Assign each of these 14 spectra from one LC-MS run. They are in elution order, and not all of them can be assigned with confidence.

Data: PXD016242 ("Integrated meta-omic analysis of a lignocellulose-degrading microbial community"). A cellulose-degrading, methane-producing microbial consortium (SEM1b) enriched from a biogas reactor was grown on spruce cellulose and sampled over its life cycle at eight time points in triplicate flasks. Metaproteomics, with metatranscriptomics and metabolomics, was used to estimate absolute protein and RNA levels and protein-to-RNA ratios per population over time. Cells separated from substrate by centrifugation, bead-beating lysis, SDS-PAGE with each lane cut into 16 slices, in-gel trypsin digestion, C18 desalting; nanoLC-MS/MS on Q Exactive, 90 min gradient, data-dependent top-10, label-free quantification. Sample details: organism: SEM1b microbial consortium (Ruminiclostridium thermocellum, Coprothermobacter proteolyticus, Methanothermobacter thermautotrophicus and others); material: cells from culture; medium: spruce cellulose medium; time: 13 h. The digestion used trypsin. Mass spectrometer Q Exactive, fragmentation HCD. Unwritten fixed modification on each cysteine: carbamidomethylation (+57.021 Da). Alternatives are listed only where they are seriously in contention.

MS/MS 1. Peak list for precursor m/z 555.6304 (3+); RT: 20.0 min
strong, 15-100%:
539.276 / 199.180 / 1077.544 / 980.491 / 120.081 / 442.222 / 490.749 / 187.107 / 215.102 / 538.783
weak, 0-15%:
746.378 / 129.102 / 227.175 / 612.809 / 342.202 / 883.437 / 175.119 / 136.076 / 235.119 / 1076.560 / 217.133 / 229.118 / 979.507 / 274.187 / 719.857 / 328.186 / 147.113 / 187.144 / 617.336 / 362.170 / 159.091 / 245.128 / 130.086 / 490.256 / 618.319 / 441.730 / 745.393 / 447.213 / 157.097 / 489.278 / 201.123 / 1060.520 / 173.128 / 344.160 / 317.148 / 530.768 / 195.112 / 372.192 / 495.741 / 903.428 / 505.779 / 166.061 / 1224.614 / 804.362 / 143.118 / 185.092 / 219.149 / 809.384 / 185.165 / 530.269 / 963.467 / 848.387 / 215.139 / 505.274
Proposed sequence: IIDVFPPHQ[Deamidated]QSQVR (70%); alternatively IIDVFPPHQQ[Deamidated]SQVR (20%); alternatively IIDVFPPHQQSQ[Deamidated]VR (5%)
The peaks do not settle the modification site.
Species: Acetivibrio thermocellus | Observed mass: 1663.869 Da
Peak identities for the first candidate: 120.08 = F immonium | 175.12 = y1 | 187.11 = DV-CO internal | 195.11 = PP internal | 199.18 = a2 | 201.12 = ID-CO internal | 215.10 = DV internal | 217.13 = FP-CO internal | 227.18 = b2 | 229.12 = ID internal | 235.12 = PH internal | 245.13 = FP internal | 274.19 = y2 | 328.19 = IDV internal | 342.20 = b3 | 362.17 = DVF internal | 442.22 = y7^2+ | 489.28 = y4 | 490.75 = y8^2+ | 530.27 = y9-H2O^2+ | 530.77 = y9-H2O^2+ isotope | 539.28 = y9^2+ | 612.81 = y10^2+ | 617.34 = y5 | 719.86 = y12^2+ | 746.38 = y6 | 883.44 = y7 | 963.47 = y8-NH3 | 980.49 = y8 | 1060.52 = y9-NH3 | 1077.54 = y9 | 1224.61 = y10

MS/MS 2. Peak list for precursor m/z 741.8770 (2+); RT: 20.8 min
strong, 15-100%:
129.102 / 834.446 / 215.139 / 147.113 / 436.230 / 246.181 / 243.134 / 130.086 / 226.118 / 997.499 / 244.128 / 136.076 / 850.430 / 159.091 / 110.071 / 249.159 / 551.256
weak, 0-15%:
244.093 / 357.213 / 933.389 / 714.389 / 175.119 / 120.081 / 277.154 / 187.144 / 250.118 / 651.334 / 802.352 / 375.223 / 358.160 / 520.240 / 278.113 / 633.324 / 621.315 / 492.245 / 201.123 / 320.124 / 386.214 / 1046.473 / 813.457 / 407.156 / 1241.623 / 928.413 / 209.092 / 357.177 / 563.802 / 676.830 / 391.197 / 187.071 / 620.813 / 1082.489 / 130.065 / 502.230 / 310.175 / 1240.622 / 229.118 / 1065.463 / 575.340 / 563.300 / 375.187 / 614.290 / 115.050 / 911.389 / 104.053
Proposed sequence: IEDKFGW[Dioxidation]TVEVK (85%)
Formula: C68H103N15O22 | Calculated mass: 1481.7402 Da | Cleavages seen: 8 of 11 | Species: Acetivibrio thermocellus | Observed mass: 1481.739 Da | Residues whose order the peaks leave open: I1-E2, G6-W7, T8-V9
Peak identities: 120.08 = F immonium | 129.10 = y1-H2O | 130.09 = y1-NH3 | 147.11 = y1 | 159.09 = W immonium | 215.14 = a2 | 243.13 = b2 | 246.18 = y2 | 357.21 = y3-H2O | 358.16 = b3 | 375.22 = y3 | 391.20 = DKF internal | 520.24 = EDKF internal | 563.30 = y9^2+ | 563.80 = y9^2+ isotope | 575.34 = y5 | 620.81 = y10^2+ | 621.32 = y10^2+ isotope | 633.32 = b5 | 850.43 = y7 | 997.50 = y8 | 1240.62 = y10 | 1241.62 = y10 isotope

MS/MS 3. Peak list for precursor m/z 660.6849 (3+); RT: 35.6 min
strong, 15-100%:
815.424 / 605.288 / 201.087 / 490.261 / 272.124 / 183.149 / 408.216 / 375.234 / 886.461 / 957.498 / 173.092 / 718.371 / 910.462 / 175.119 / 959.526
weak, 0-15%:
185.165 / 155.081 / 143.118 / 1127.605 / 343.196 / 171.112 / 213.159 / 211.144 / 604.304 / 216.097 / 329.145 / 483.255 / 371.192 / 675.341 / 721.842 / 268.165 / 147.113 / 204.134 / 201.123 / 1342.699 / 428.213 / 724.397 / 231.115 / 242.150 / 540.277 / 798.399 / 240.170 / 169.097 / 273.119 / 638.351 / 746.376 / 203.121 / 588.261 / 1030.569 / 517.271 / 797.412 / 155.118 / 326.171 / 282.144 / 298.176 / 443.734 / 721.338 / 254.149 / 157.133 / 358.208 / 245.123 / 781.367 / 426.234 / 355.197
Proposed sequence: AEAVGPISQGLAAPIN[Deamidated]DLSR (99%)
Formula: C85H142N24O30 | Calculated mass: 1979.0324 Da | Cleavages seen: 15 of 19 | Species: Tepidanaerobacter acetatoxydans | Observed mass: 1979.033 Da | Residues whose order the peaks leave open: A1-E2, P6-I7, S8-Q9, L18-S19
Peak identities: 143.12 = AV-CO internal | 155.08 = GP internal | 169.10 = AP internal | 171.11 = AV internal | 173.09 = a2 | 175.12 = y1 | 183.15 = PI-CO internal | 201.09 = b2 | 201.12 = IS internal | 211.14 = PI internal | 216.10 = SQ internal | 242.15 = GLA internal | 245.12 = y2-NH3 | 254.15 = VGP internal | 268.17 = GPI internal | 272.12 = b3 | 273.12 = SQG internal | 298.18 = PIS internal | 326.17 = PIN[Deamidated] internal | 343.20 = a4 | 355.20 = GPIS internal | 358.21 = y3-NH3 | 371.19 = b4 | 375.23 = y3 | 408.22 = y7^2+ | 426.23 = PISQ internal | 428.21 = b5 | 443.73 = y8^2+ | 483.26 = PISQG internal | 490.26 = y4 | 588.26 = y5-NH3 | 605.29 = y5 | 638.35 = b7 | 718.37 = y6 | 797.41 = y7-H2O | 798.40 = y7-NH3 | 815.42 = y7 | 886.46 = y8 | 910.46 = b10 | 957.50 = y9 | 1127.61 = y11 | 1342.70 = y13

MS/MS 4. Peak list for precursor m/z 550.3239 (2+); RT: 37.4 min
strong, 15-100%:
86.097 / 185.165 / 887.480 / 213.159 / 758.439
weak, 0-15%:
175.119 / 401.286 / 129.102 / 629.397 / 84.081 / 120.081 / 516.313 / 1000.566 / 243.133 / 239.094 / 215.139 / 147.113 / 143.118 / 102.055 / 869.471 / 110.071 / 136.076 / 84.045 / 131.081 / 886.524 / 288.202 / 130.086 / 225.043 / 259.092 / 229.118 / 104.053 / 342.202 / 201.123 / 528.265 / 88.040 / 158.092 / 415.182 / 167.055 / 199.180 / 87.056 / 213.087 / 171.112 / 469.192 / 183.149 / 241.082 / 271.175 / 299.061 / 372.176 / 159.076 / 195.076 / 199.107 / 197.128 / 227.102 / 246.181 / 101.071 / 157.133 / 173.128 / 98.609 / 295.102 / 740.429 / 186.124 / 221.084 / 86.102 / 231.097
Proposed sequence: no confident match
Observed mass: 1098.633 Da

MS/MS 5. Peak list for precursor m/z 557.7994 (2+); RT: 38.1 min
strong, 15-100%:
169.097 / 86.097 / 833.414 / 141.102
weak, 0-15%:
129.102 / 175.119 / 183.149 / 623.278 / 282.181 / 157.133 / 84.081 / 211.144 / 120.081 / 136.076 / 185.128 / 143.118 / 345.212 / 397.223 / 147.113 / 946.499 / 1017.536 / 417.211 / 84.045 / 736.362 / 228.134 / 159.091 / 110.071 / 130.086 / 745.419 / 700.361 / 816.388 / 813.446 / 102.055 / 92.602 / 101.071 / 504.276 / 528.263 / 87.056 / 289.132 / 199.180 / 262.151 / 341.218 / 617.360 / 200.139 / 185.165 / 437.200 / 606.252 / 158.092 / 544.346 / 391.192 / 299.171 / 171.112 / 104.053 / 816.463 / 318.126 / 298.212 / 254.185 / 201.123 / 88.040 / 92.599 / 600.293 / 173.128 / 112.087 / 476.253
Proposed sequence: PAIPIWMMR (99%)
Formula: C52H83N13O10S2 | Calculated mass: 1113.5827 Da | Cleavages seen: 7 of 8 | Species: Coprothermobacter proteolyticus | Observed mass: 1113.584 Da | Cleavage: one end was not made by the enzyme | Residues whose order the peaks leave open: none
Peak identities: 86.10 = L/I immonium | 104.05 = M immonium | 112.09 = R-NH3 immonium | 141.10 = a2 | 157.13 = AI-CO internal | 158.09 = y1-NH3 | 159.09 = W immonium | 169.10 = b2 | 175.12 = y1 | 183.15 = IP-CO internal | 185.13 = AI internal | 211.14 = IP internal | 254.19 = a3 | 282.18 = b3 | 289.13 = y2-NH3 | 318.13 = WM internal | 397.22 = PIW internal | 417.21 = y6^2+ | 437.20 = y3 | 528.26 = PIWM internal | 606.25 = y4-NH3 | 623.28 = y4 | 736.36 = y5 | 816.39 = y6-NH3 | 833.41 = y6 | 946.50 = y7 | 1017.54 = y8

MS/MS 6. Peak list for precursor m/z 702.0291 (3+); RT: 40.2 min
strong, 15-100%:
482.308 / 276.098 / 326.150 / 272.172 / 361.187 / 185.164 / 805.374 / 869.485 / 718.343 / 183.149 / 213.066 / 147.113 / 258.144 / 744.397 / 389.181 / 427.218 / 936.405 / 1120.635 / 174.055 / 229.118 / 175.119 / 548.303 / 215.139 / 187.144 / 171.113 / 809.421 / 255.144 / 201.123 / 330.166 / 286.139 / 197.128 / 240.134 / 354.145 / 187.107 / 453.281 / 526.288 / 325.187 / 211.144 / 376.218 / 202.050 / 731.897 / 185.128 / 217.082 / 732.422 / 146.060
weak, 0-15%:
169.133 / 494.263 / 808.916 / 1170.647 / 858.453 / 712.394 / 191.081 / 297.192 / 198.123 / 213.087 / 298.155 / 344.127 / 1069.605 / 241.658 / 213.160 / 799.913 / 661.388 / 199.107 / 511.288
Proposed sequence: EKTGLPIVSEIMSPDMVEK with an M+1 precursor (80%)
Observed mass: 2103.065 Da (M+1 peak)
Peak identities: 147.11 = y1 | 240.13 = b2-H2O | 258.14 = b2 | 511.29 = b5-H2O | 718.34 = y6 | 805.37 = y7

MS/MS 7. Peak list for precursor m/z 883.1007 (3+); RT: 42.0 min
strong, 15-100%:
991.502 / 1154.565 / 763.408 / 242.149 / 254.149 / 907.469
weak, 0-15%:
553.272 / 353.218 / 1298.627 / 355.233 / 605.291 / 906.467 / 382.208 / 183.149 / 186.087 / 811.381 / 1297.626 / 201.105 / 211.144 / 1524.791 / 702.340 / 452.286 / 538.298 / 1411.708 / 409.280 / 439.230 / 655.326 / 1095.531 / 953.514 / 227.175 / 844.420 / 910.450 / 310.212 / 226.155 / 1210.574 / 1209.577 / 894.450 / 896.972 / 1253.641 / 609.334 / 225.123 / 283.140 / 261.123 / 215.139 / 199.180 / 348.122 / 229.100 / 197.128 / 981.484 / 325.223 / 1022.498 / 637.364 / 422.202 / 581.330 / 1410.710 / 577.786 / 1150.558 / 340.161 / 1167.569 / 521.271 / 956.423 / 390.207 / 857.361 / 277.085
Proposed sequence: NAPGVVVQ[Deamidated]DDVANNVYPMPIYASGR (70%); alternatively NAPGVVVQDDVANNVYPMPIYASGR with an M+1 precursor (10%); alternatively NAPGVVVQDDVAN[Deamidated]NVYPMPIYASGR (5%); alternatively NAPGVVVQDDVANN[Deamidated]VYPMPIYASGR (5%)
Species: Acetivibrio thermocellus | Observed mass: 2646.280 Da
Peak identities for the first candidate: 183.15 = PI-CO internal | 186.09 = b2 | 201.11 = PM-CO internal | 211.14 = PI internal | 229.10 = PM internal | 254.15 = PGV internal | 261.12 = YP internal | 283.14 = b3 | 340.16 = b4 | 353.22 = PGVV internal | 355.23 = GVVV internal | 382.21 = y7^2+ | 390.21 = y4 | 422.20 = b5-NH3 | 439.23 = b5 | 452.29 = PGVVV internal | 521.27 = b6-NH3 | 538.30 = b6 | 553.27 = y5 | 577.79 = y10^2+ | 581.33 = PGVVVQ[Deamidated] internal | 637.36 = b7 | 763.41 = y7 | 894.45 = y8 | 991.50 = y9 | 1095.53 = b11 | 1154.57 = y10 | 1253.64 = y11

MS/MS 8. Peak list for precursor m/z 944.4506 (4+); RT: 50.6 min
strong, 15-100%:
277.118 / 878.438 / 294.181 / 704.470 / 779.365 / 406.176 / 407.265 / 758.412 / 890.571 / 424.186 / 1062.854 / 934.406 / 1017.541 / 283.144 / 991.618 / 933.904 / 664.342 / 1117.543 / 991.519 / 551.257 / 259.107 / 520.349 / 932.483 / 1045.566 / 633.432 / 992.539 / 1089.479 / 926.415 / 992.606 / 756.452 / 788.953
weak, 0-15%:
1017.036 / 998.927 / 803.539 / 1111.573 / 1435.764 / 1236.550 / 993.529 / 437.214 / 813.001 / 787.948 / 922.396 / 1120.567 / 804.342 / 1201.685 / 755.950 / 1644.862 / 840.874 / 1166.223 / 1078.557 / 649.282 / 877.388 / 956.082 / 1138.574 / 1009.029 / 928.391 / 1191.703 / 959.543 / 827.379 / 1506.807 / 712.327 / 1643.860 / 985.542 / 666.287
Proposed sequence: EFFYPVDREDSMETHFVHADEAETSVALLLFK with an M+2 precursor (90%)
Formula: C172H250N40O54S | Calculated mass: 3771.7767 Da | Cleavages seen: 15 of 31 | Species: Thermoclostridium stercorarium | Observed mass: 3773.773 Da (M+2 peak) | Residues whose order the peaks leave open: E1-F2, P5-V17, D20-E21, A22-E23, F31-K32
Peak identities: 259.11 = b2-H2O | 277.12 = b2 | 294.18 = y2 | 406.18 = b3-H2O | 407.27 = y3 | 424.19 = b3 | 520.35 = y4 | 633.43 = y5 | 666.29 = b5-H2O | 704.47 = y6 | 712.33 = PVDRED internal | 803.54 = y7 | 890.57 = y8 | 991.62 = y9 | 1062.85 = y28^3+ | 1120.57 = y20-NH3^2+ | 1166.22 = y30^3+ | 1191.70 = y11 | 1435.76 = y13 | 1506.81 = y14 | 1643.86 = y15 | 1644.86 = y15 isotope

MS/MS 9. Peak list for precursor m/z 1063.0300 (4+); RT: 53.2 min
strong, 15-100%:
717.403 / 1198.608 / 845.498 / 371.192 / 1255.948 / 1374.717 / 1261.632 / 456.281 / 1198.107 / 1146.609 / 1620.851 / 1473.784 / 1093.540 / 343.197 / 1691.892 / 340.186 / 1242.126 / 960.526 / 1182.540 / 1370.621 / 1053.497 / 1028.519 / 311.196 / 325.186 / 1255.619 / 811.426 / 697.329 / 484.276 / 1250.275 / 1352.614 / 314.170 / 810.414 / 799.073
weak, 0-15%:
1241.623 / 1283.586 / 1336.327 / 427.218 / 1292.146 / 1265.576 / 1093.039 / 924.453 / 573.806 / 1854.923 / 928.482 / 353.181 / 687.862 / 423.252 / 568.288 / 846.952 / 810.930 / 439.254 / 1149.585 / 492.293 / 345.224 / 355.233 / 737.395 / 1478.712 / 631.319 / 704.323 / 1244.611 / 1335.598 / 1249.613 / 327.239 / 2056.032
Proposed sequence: IEAGLPLYGHELNEETSPLESNYAFVIDWDKPQFIGR with an M+1 precursor (80%); alternatively IEAGLPLYGHELN[Deamidated]EETSPLESNYAFVIDWDKPQFIGR (20%)
A deamidated peptide is hard to tell from a heavier isotope of the unmodified one.
Species: Coprothermobacter proteolyticus | Observed mass: 4248.091 Da (M+1 peak)
Peak identities for the first candidate: 314.17 = b3 | 340.19 = PLE internal | 343.20 = a4 | 345.22 = y3 | 353.18 = b4-H2O | 371.19 = b4 | 423.25 = y7^2+ | 427.22 = SPLE internal | 456.28 = a5 | 484.28 = b5 | 492.29 = y4 | 568.29 = PLYGH internal | 573.81 = y9^2+ | 631.32 = y10^2+ | 687.86 = y11^2+ | 697.33 = PLYGHE internal | 704.32 = PLESNY internal | 717.40 = y6 | 737.40 = y12^2+ | 799.07 = y20^3+ | 810.93 = y13^2+ | 811.43 = y13^2+ isotope | 845.50 = y7 | 960.53 = y8 | 1028.52 = y17^2+ | 1093.04 = y18^2+ | 1093.54 = y18^2+ isotope | 1146.61 = y9 | 1149.59 = y19^2+ | 1198.11 = y20^2+ | 1198.61 = y20^2+ isotope | 1241.62 = y21^2+ | 1242.13 = y21^2+ isotope | 1244.61 = y10-NH3 | 1255.62 = y32^3+ | 1255.95 = y32^3+ isotope | 1261.63 = y10 | 1292.15 = y22^2+ | 1374.72 = y11 | 1473.78 = y12 | 1620.85 = y13 | 1691.89 = y14 | 2056.03 = y17

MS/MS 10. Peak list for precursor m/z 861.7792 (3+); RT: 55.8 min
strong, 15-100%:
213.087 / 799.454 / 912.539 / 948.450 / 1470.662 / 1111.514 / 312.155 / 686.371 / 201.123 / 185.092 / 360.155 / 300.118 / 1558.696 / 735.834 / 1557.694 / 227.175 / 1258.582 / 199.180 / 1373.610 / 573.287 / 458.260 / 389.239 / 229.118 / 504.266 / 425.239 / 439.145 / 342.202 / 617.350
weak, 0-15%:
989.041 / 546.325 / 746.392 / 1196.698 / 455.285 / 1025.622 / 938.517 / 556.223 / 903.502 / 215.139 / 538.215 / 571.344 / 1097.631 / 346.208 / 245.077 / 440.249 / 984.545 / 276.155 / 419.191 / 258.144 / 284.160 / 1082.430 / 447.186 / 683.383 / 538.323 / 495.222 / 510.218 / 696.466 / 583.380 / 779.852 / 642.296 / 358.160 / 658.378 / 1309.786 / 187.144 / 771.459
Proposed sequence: TDKIDILLISPDFYSDELDLEK with an M+1 precursor (99%)
Formula: C117H184N24O41 | Calculated mass: 2581.3051 Da | Cleavages seen: 16 of 21 | Species: Acetivibrio thermocellus | Observed mass: 2582.316 Da (M+1 peak) | Residues whose order the peaks leave open: T1-I4, S15-D16, E21-K22
Peak identities: 185.09 = SP internal | 199.18 = IL-CO internal | 201.12 = IS internal | 213.09 = PD internal | 227.18 = IL internal | 229.12 = ID internal | 245.08 = DE internal | 258.14 = y2-H2O | 276.16 = y2 | 300.12 = SPD internal | 342.20 = IDI internal | 358.16 = DEL internal | 360.16 = PDF internal | 389.24 = y3 | 440.25 = b4-H2O | 447.19 = SPDF internal | 455.29 = IDIL internal | 458.26 = b4 | 504.27 = y4 | 573.29 = b5 | 617.35 = y5 | 658.38 = a6 | 686.37 = b6 | 735.83 = y12^2+ | 746.39 = y6 | 771.46 = a7 | 799.45 = b7 | 912.54 = b8 | 948.45 = y8 | 1025.62 = b9 | 1111.51 = y9 | 1258.58 = y10 | 1373.61 = y11 | 1470.66 = y12 | 1557.69 = y13 | 1558.70 = y13 isotope

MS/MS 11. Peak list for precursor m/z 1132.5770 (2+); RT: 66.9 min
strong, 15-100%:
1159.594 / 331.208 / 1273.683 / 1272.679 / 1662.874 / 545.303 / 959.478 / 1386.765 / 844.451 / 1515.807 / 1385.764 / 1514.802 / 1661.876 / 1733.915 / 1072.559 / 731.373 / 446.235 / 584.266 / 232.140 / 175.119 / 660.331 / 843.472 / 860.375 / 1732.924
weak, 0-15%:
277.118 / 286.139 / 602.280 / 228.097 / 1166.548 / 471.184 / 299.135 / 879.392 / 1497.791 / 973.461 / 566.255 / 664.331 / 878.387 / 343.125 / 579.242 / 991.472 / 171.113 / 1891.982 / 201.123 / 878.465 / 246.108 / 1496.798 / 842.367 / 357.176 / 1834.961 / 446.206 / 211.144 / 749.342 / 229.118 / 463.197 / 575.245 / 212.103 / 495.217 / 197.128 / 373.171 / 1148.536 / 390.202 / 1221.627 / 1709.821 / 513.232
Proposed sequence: GLDSGTAFEILSIDIADVDVGR with an M+1 precursor (99%)
Formula: C98H159N25O36 | Calculated mass: 2262.1380 Da | Cleavages seen: 19 of 21 | Species: Tepidanaerobacter acetatoxydans | Observed mass: 2263.139 Da (M+1 peak) | Residues whose order the peaks leave open: G1-L2, G5-T6
Peak identities: 171.11 = b2 | 175.12 = y1 | 201.12 = LS internal | 228.10 = SGT-H2O internal | 229.12 = LD internal | 232.14 = y2 | 246.11 = SGT internal | 277.12 = FE internal | 286.14 = b3 | 331.21 = y3 | 373.17 = b4 | 390.20 = FEI internal | 446.24 = y4 | 513.23 = b6-H2O | 545.30 = y5 | 584.27 = b7-H2O | 602.28 = b7 | 660.33 = y6 | 731.37 = y7 | 749.34 = b8 | 844.45 = y8 | 860.38 = b9-H2O | 878.39 = b9 | 879.39 = b9 isotope | 959.48 = y9 | 973.46 = b10-H2O | 991.47 = b10 | 1072.56 = y10 | 1159.59 = y11 | 1272.68 = y12 | 1273.68 = y12 isotope | 1385.76 = y13 | 1386.77 = y13 isotope | 1496.80 = y14-H2O | 1497.79 = y14-H2O isotope | 1514.80 = y14 | 1515.81 = y14 isotope | 1661.88 = y15 | 1662.87 = y15 isotope | 1732.92 = y16 | 1733.92 = y16 isotope

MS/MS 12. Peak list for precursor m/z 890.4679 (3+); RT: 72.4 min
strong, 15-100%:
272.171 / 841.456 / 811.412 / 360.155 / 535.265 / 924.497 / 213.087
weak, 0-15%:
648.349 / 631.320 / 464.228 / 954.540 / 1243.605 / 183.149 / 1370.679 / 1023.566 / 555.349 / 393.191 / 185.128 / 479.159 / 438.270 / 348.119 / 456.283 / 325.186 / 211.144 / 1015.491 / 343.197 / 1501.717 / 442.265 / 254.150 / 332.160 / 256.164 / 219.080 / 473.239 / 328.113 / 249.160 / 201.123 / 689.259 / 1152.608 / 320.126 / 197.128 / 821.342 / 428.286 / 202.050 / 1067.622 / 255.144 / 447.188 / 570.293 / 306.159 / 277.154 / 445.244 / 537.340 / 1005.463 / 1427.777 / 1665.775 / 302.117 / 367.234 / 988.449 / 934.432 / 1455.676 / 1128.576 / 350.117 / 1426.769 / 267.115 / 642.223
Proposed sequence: AIASLVSDEELN[Deamidated]PDFILPLPFDPR (55%); alternatively AIASLVSDEELNPDFILPLPFDPR with an M+1 precursor (45%)
A deamidated peptide is hard to tell from a heavier isotope of the unmodified one.
Species: Acetivibrio thermocellus | Observed mass: 2668.382 Da
Peak identities for the first candidate: 183.15 = LP-CO internal | 185.13 = b2 | 201.12 = SL internal | 211.14 = LP internal | 213.09 = N[Deamidated]P internal | 255.14 = y2-NH3 | 256.16 = b3 | 272.17 = y2 | 325.19 = b4-H2O | 328.11 = N[Deamidated]PD internal | 343.20 = b4 | 360.16 = PDF internal | 428.29 = a5 | 438.27 = b5-H2O | 456.28 = b5 | 473.24 = PDFI internal | 537.34 = b6-H2O | 555.35 = b6 | 570.29 = PLPFD internal | 631.32 = y5 | 841.46 = y7 | 954.54 = y8 | 1015.49 = b10 | 1067.62 = y9 | 1128.58 = b11 | 1243.61 = b12 | 1426.77 = y12 | 1427.78 = y12 isotope | 1455.68 = b14

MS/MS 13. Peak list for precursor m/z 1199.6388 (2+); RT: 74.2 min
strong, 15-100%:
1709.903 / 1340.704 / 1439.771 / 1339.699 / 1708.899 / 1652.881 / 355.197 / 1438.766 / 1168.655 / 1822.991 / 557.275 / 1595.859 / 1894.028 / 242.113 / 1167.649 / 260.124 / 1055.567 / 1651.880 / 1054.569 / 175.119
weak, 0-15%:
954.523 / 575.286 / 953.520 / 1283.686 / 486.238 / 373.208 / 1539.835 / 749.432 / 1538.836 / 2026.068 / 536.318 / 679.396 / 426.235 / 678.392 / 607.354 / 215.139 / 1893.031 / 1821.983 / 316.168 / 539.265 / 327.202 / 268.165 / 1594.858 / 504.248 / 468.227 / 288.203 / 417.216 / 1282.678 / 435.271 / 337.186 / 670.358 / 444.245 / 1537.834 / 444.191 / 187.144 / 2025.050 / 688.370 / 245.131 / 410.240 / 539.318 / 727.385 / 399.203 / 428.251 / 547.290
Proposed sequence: SATLMALGGGVVGDITGFAAATFLR with an M+2 precursor (99%)
Formula: C107H174N28O32S | Calculated mass: 2395.2570 Da | Cleavages seen: 21 of 24 | Species: Acetivibrio thermocellus | Observed mass: 2397.263 Da (M+2 peak) | Residues whose order the peaks leave open: S1-T3, G17-F18
Peak identities: 175.12 = y1 | 187.14 = TL-CO internal | 215.14 = TL internal | 242.11 = b3-H2O | 245.13 = LM internal | 260.12 = b3 | 288.20 = y2 | 316.17 = LMA internal | 355.20 = b4-H2O | 373.21 = b4 | 417.22 = ATLM internal | 435.27 = y3 | 486.24 = b5-H2O | 504.25 = b5 | 536.32 = y4 | 547.29 = a6 | 557.28 = b6-H2O | 575.29 = b6 | 607.35 = y5 | 670.36 = y13^2+ | 678.39 = y6 | 679.40 = y6 isotope | 688.37 = b7 | 727.39 = b8-H2O | 749.43 = y7 | 953.52 = y9 | 954.52 = y9 isotope | 1054.57 = y10 | 1055.57 = y10 isotope | 1167.65 = y11 | 1168.66 = y11 isotope | 1282.68 = y12 | 1283.69 = y12 isotope | 1339.70 = y13 | 1340.70 = y13 isotope | 1438.77 = y14 | 1439.77 = y14 isotope | 1537.83 = y15 | 1538.84 = y15 isotope | 1539.84 = y15 2nd isotope | 1594.86 = y16 | 1595.86 = y16 isotope | 1651.88 = y17 | 1652.88 = y17 isotope | 1708.90 = y18 | 1709.90 = y18 isotope | 1821.98 = y19 | 1822.99 = y19 isotope | 1893.03 = y20 | 1894.03 = y20 isotope

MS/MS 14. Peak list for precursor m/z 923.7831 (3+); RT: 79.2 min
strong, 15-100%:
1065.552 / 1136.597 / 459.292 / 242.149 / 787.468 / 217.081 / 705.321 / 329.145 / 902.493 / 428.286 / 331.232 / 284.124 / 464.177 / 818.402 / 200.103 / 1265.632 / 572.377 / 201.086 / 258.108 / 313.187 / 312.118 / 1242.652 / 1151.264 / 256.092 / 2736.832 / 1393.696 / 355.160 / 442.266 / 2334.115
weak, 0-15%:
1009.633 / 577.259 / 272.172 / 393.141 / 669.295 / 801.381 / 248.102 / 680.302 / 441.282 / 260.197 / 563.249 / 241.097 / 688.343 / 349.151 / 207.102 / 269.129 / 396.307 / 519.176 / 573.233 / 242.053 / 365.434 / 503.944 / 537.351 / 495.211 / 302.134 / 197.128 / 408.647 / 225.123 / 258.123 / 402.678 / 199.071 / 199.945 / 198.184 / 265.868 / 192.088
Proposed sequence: DTGW[Trp->Kynurenin]LQLWAETAQEAYDNTIQAIK (90%)
Formula: C123H185N31O42 | Calculated mass: 2768.3293 Da | Cleavages seen: 15 of 23 | Species: Coprothermobacter proteolyticus | Observed mass: 2768.327 Da | Residues whose order the peaks leave open: D1-T2, G3-W4, W8-A12, N18-T19, I23-K24
Peak identities: 199.07 = b2-H2O | 200.10 = AQ internal | 201.09 = AE internal | 217.08 = b2 | 242.15 = LQ internal | 248.10 = GW[Trp->Kynurenin] internal | 256.09 = b3-H2O | 258.11 = QE internal | 258.12 = WA internal | 260.20 = y2 | 284.12 = AET-H2O internal | 302.13 = AET internal | 313.19 = IQA internal | 329.15 = AQE internal | 331.23 = y3 | 349.15 = TGW[Trp->Kynurenin] internal | 393.14 = YDN internal | 441.28 = y4-H2O | 442.27 = y4-NH3 | 459.29 = y4 | 464.18 = b4 | 572.38 = y5 | 577.26 = b5 | 688.34 = y12-H2O^2+ | 705.32 = b6 | 787.47 = y7 | 801.38 = b7-NH3 | 818.40 = b7 | 902.49 = y8 | 1065.55 = y9 | 1136.60 = y10 | 1265.63 = y11 | 1393.70 = y12